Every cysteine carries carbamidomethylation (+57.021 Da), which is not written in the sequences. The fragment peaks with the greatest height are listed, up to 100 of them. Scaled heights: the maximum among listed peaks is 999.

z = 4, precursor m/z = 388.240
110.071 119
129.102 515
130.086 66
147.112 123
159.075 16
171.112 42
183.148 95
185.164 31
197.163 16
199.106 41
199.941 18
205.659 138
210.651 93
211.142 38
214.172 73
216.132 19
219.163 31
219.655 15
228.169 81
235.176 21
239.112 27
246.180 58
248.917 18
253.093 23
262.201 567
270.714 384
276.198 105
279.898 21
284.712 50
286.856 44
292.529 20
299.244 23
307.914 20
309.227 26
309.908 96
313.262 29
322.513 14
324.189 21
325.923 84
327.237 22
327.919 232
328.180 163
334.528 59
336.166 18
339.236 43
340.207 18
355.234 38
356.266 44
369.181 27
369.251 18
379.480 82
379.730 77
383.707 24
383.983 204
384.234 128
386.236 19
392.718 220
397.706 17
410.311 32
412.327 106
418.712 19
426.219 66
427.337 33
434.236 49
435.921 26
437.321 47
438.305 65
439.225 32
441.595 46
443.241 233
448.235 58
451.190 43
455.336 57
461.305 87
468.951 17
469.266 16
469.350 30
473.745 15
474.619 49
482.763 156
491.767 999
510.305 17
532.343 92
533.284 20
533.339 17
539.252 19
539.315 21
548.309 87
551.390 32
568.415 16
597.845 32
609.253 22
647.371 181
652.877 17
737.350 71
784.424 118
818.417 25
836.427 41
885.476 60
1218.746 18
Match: KVKVLPTHDASKVK [99%]
Monoisotopic mass: 1548.9352 Da
Bond coverage: 12 of 13
Species: Homo sapiens
Precursor neutral mass: 1548.931 Da
Order taken from the database: S11-K12
Matched peaks: 491.77 is y9++, 129.10 is y1-H2O, 443.24 is y8++, 392.72 is y7++, 383.98 is p-NH3++++, 647.37 is y6, 328.18 is y9+++, 482.76 is y9-H2O++, 384.23 is p-NH3++++ isotope, 147.11 is y1, 110.07 is immonium H, 784.42 is y7, 276.20 is b5-NH3++, 532.34 is y5, 461.31 is y4, 548.31 is y10++, 228.17 is b2, 130.09 is y1-NH3, 438.31 is b4-NH3, 885.48 is y8, 246.18 is y2, 455.34 is b4, 284.71 is b5++, 434.24 is y8-H2O++, 474.62 is y13+++, 437.32 is b4-H2O, 441.60 is y12+++, 356.27 is b3, 339.24 is b3-NH3, 451.19 is int. PTHD, 171.11 is int. PT-CO, 199.11 is int. PT, 211.14 is b2-NH3, 427.34 is a4, 551.39 is b5-NH3, 597.85 is y11++, 219.16 is b4-H2O++, 239.11 is int. TH, 253.09 is int. HD, 327.24 is int. VKV, 324.19 is y6++, 386.24 is int. ASKV, 216.13 is int. SK, 336.17 is int. PTH, 340.21 is b9+++, 159.08 is int. AS, 568.42 is b5, 219.66 is b4-NH3++

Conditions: organism=Homo sapiens. Peptide fragmentation: HCD.